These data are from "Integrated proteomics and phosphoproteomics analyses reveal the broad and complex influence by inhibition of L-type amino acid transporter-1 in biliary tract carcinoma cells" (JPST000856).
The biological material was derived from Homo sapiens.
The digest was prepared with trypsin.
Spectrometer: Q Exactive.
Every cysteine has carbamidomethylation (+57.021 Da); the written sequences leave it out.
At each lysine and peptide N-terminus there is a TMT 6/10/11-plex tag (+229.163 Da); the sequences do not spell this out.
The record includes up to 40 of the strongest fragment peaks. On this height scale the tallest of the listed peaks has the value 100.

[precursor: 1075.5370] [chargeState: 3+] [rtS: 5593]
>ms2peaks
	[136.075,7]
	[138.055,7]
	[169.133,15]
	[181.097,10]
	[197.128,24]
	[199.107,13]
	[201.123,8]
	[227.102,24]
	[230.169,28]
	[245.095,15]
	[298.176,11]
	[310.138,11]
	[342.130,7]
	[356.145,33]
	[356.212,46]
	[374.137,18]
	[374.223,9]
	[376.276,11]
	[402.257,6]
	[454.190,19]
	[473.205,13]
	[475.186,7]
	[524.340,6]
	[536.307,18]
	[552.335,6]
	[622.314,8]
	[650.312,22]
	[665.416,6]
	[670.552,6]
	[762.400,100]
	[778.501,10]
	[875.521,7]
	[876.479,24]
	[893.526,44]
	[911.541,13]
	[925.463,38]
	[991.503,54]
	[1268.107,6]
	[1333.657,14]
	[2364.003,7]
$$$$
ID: GS(ph)PVLLDPEELAPVTPM(ox)EVYPECK 90%
Chemical formula: C135[13C]8H229N28[15N]2O47PS2; Error: +1.6 ppm; Matched intensity: 89%; Backbone bonds with an ion: 8 of 23; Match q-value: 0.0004; Taxon: Homo sapiens; Precursor neutral mass: 3223.589 Da
Ions assigned: 376.276 (y1); 536.307 (y2); 762.400 (y4); 925.463 (y5); 454.190 (b2); 650.312 (b4); 876.479 (b6); 991.503 (b7); 1333.657 (y9-CH4SO); 356.212 (b2-H3PO4); 552.335 (b4-H3PO4); 665.416 (b5-H3PO4); 778.501 (b6-H3PO4); 893.526 (b7-H3PO4); 622.314 (a4); 169.133 (int(PV-CO)); 181.097 (int(TP-H2O)); 197.128 (int(PV)); 199.107 (int(TP)); 201.123 (int(VT)); 227.102 (int(PE)); 245.095 (int(PM(ox))); 298.176 (int(PVT)); 342.130 (int(DPE)); 356.145 (int(PEE)); 374.137 (int(PM(ox)E)); 473.205 (int(PM(ox)EV)); 475.186 (int(TPM(ox)E)); 136.075 (imm. Y); 230.169 (cleaved tag)